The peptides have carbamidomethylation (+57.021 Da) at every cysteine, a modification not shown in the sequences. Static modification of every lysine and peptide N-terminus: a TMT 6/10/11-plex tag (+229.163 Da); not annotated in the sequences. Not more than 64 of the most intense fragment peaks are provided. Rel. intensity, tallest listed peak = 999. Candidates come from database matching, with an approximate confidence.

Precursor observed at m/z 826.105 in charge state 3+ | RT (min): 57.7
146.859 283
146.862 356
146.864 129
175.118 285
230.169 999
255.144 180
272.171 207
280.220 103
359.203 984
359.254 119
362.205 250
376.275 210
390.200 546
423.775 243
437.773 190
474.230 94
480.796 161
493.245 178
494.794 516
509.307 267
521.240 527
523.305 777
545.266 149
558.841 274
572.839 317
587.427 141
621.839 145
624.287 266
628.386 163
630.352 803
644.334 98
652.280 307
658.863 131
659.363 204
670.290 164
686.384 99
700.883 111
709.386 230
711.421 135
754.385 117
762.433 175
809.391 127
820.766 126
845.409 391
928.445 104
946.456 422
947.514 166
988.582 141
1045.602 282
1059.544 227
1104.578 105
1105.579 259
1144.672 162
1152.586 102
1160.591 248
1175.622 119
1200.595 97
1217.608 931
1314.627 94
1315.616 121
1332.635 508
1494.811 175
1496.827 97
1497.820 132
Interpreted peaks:
ion	m/z
y1	175.12
intact tag	230.17
y2-NH3	255.14
y2	272.17
y3	359.20
b4++	437.77
y4	474.23
b5++	494.79
b6++	523.31
y5	545.27
b7++	572.84
b1	587.43
b8-NH3++	621.84
b8++	630.35
y6	644.33
b9++	658.86
b9++ 13C	659.36
b10++	709.39
y8	845.41
y9-H2O	928.45
y9	946.46
b5	988.58
b6	1045.60
y10	1059.54
b7	1144.67
y11	1160.59
y12	1217.61
y13-H2O	1314.63
y13-NH3	1315.62
y13	1332.64
First choice: KGTENGVN(deam)GTLTSNVADSPR, 99%
Molecular formula: C97[13C]8H176N28[15N]2O38
Calculated monoisotopic mass: 2475.2971 Da
Intensity explained: 60%
Backbone bonds with an ion: 16 of 19
Protein match: Translocating chain-associated membrane protein 1 (TRAM1, Q15629)
Residues: 348-367
Order not shown by the fragments: G2-E4, S13-N14

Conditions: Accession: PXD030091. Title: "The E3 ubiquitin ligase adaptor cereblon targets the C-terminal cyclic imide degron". The study covers Homo sapiens and Bos taurus. The study maps C-terminal cyclic imide post-translational modifications in proteins and tests whether the E3 ligase adaptor cereblon recognises them as degrons. Proteomes of tissues (red blood cells, bovine lens) and human cell lines were profiled by TMT-labelled quantitative proteomics to see how cereblon regulates these modifications globally. Sample details: strain: MM.1S; material: cells. Proteins were subjected to digestion with trypsin. MS instrument: Orbitrap Fusion Lumos | fragmentation: HCD.